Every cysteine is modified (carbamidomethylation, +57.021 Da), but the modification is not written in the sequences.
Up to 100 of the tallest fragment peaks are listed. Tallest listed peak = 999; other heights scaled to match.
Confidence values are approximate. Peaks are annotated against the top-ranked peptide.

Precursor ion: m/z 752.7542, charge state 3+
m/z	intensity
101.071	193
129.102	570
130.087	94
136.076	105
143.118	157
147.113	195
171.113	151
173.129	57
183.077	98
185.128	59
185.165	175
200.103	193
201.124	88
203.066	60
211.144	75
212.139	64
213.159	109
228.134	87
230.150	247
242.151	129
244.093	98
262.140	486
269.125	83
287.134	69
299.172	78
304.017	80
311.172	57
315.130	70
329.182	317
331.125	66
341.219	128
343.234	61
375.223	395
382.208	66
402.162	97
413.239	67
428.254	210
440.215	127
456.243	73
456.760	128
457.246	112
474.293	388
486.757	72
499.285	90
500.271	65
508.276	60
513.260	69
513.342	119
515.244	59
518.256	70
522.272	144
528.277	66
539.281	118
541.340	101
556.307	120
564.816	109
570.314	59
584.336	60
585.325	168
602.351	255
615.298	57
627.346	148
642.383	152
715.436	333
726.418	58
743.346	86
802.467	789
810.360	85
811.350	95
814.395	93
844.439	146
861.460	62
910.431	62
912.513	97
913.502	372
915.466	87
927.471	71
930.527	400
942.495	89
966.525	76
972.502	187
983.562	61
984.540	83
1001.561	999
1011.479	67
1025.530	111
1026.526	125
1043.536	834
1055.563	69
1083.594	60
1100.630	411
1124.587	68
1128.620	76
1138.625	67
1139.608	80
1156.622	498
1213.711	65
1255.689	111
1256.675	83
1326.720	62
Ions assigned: y1 at 147.113 | y2 at 262.140 | y3 at 375.223 | y4 at 474.293 | y5 at 602.351 | y6 at 715.436 | y7 at 802.467 | y8 at 930.527 | y9 at 1001.561 | y10 at 1100.630 | y11 at 1213.711 | b2 at 230.150 | b3 at 343.234 | b5 at 513.342 | b6 at 642.383 | b8 at 844.439 | b9 at 972.502 | b9 2+ at 486.757 | b10 at 1043.536 | b10 2+ at 522.272 | b11 at 1156.622 | b12 at 1255.689 | b13 at 1326.720 | y1-H2O at 129.102 | y1-NH3 at 130.087 | y5-H2O at 584.336 | y5-NH3 at 585.325 | y8-H2O at 912.513 | y8-NH3 at 913.502 | y8-H2O 2+ at 456.760 | y9-NH3 at 984.540 | b2-H2O at 212.139 | b10-H2O at 1025.530 | parent 2+ at 1128.620 | int(LG-CO) at 143.118 | int(LG) at 171.113 | int(SL-CO) at 173.129 | int(AL) at 185.128 | int(LV-CO) at 185.165 | int(QA) at 200.103 | int(SL) at 201.124 | int(SD) at 203.066 | int(LV) at 213.159 | int(QV) at 228.134 | int(LQ) at 242.151 | int(DQ) at 244.093 | int(AQS-H2O) at 269.125 | int(AQS) at 287.134 | int(VAQ) at 299.172 | int(QSL-H2O) at 311.172 | int(DQA) at 315.130 | int(QSL) at 329.182 | int(SDQ) at 331.125 | int(LQV) at 341.219 | int(SDQA) at 402.162 | int(LGLE) at 413.239 | int(SLQV) at 428.254 | int(QVID) at 456.243 | Q immonium at 101.071 | b10-H2O iso1 at 1026.526
Proposed sequence: TKLGLESDQALVAQSLQVIDK (confidence 0.99)
Modified residues: none
Monoisotopic mass: 2255.2373 Da
Share of listed intensity explained: 79%
Neutral mass: 2255.241 Da

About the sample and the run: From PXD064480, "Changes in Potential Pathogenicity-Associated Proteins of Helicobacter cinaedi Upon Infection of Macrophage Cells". Organism(s): Helicobacter cinaedi CCUG 18818 = ATCC BAA-847. Recorded for this sample: strain: ATCC BAA-847. The proteins had been digested by trypsin. MS used: Q Exactive HF.